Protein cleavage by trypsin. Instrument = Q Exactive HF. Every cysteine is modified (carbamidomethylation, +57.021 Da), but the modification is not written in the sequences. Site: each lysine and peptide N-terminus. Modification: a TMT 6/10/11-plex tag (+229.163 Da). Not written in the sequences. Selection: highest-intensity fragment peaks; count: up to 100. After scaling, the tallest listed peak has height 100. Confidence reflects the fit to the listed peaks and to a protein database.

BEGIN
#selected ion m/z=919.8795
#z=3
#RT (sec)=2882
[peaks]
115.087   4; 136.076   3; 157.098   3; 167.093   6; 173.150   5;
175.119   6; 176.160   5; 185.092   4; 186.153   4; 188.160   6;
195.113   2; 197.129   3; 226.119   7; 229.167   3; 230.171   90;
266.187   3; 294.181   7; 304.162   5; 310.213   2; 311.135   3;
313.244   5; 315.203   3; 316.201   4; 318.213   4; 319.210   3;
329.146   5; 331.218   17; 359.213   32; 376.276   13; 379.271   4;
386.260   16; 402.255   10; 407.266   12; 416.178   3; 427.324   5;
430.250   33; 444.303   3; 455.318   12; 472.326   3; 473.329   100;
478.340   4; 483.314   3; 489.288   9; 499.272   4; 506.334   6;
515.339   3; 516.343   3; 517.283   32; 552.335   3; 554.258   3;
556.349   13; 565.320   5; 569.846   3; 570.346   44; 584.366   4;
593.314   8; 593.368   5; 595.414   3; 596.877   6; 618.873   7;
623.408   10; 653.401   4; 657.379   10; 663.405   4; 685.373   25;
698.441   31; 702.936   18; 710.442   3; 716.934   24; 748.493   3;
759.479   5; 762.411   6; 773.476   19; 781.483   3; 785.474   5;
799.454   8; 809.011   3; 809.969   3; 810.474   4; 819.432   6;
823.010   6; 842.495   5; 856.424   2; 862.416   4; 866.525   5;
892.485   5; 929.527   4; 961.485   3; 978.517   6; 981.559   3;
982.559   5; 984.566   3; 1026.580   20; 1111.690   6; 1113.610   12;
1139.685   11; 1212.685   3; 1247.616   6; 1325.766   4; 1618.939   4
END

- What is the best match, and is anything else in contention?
  EASPAPKPPVLVSPSGSPQPK, firm

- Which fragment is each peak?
  473.329 is y2; 230.171 is whole tag; 570.346 is b7^2; 430.250 is b2; 359.213 is b1; 517.283 is b3; 698.441 is y4; 685.373 is b5; 716.934 is b10^2; 1026.580 is y8; 773.476 is b11^2; 331.218 is a1; 376.276 is y1; 407.266 is internal-PPVL; 455.318 is y2-H2O; 1113.610 is y9; 1139.685 is b7; 402.255 is a2; 657.379 is a5; 623.408 is internal-PAPK; 489.288 is a3; 226.119 is internal-PQ; 618.873 is b8^2; 294.181 is internal-PPV; 506.334 is internal-PPVLV; 823.010 is b12^2; 1111.690 is a7; 842.495 is y6; 329.146 is internal-SPSG; 785.474 is y5; 866.525 is b13^2; 593.368 is internal-PPVLVS; 1618.939 is y14; 499.272 is b3-H2O; 185.092 is internal-SP; 810.474 is y14^2 isotope; 1325.766 is y11; 584.366 is y3-NH3; 929.527 is y7; 1212.685 is y10; 809.969 is y14^2; 197.129 is internal-PV; 748.493 is internal-PKPPV; 157.098 is internal-SP-CO; 554.258 is internal-PSGSPQ; 195.113 is internal-PP; 310.213 is internal-PVL

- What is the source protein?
  Junctional sarcoplasmic reticulum protein 1 (Jsrp1, Q3MI48), residues 173 to 193.

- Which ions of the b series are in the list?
  b1, b2, b3, b5, b7, b8, b10, b11, b12 and b13.